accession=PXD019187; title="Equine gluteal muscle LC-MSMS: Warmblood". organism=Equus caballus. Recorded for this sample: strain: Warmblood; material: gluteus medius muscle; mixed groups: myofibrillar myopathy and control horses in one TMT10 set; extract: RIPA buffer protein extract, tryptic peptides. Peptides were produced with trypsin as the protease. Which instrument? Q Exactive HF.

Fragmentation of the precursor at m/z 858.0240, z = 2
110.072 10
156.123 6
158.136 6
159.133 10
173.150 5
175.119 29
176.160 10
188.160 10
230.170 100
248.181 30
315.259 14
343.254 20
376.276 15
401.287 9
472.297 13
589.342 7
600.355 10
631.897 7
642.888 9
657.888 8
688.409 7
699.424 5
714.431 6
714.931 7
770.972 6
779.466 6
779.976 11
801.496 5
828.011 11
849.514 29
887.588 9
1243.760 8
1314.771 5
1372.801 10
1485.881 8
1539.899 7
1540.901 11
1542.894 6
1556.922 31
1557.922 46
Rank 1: (tmt)-LEQVEK(tmt)ELLR 0.99
Modified residues: a TMT 6/10/11-plex tag on the N-terminus and a TMT 6/10/11-plex tag on K6; Molecular formula: C71[13C]8H137N17[15N]2O22; Monoisotopic mass: 1714.0395 Da; Error: -3.5 ppm; Explained intensity: 51%; Bond coverage: 8 of 9; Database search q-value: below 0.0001; Neutral mass: 1714.033 Da; Stretches of unproven order: K6-E7
Peak identities:
m/z 175.119: y1
m/z 230.170: cleaved tag
m/z 315.259: a1
m/z 343.254: b1
m/z 401.287: y3
m/z 472.297: b2
m/z 600.355: b3
m/z 657.888: b7^2
m/z 699.424: b4
m/z 714.431: b8^2
m/z 714.931: b8^2 13C
m/z 770.972: b9^2
m/z 849.514: p-NH3^2
m/z 887.588: y5
m/z 1243.760: y8
m/z 1314.771: b7
m/z 1372.801: y9